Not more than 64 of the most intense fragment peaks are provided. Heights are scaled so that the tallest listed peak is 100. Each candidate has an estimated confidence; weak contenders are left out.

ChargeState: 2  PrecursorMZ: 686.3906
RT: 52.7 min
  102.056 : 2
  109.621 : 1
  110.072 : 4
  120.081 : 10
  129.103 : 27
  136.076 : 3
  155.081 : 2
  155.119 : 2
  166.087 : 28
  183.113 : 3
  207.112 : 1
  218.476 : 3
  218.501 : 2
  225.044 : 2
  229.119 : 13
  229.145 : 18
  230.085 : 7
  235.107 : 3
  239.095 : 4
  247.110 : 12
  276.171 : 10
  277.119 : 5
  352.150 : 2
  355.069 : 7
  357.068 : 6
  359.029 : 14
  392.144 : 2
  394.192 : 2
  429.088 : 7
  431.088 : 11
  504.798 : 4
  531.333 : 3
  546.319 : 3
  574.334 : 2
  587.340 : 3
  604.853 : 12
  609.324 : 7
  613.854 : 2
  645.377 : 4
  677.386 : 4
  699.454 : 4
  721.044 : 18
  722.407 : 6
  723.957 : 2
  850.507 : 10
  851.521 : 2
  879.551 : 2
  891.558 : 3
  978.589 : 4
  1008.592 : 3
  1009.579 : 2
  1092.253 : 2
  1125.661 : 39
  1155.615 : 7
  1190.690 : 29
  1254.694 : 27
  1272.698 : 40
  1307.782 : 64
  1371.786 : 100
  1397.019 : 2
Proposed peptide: VM(ox)FKKIKSFEV
Conf.: confident
Elemental formula: C65H106N14O16S; Calculated monoisotopic mass: 1370.7632 Da; Error: +2.5 ppm; Bonds covered: 9 of 10; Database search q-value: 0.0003; Source protein: Thioredoxin-interacting protein (TXNIP, Q9H3M7); Organism: Homo sapiens; Order taken from the database: F3-K4
Fragment matches: y(10) = 1272.70, b(9) = 1125.66, b(10)-CH4SO = 1190.69, b(10) = 1254.69, y(2)-H2O = 229.12, b(2) = 247.11, y(7) = 850.51, F immonium = 120.08, y(5) = 609.32, y(6) = 722.41, b(8) = 978.59, prec-H2O^2+ = 677.39, b(6)-CH4SO = 699.45, b(7) = 891.56, b(2)-CH4SO = 183.11, E immonium = 102.06, y(3) = 394.19

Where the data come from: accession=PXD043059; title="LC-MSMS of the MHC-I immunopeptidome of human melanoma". Source species: Homo sapiens. The sample: extract: MHC class I immunoprecipitated peptides. The experiment did not involve protease digestion of the sample. The instrument was orbitrap.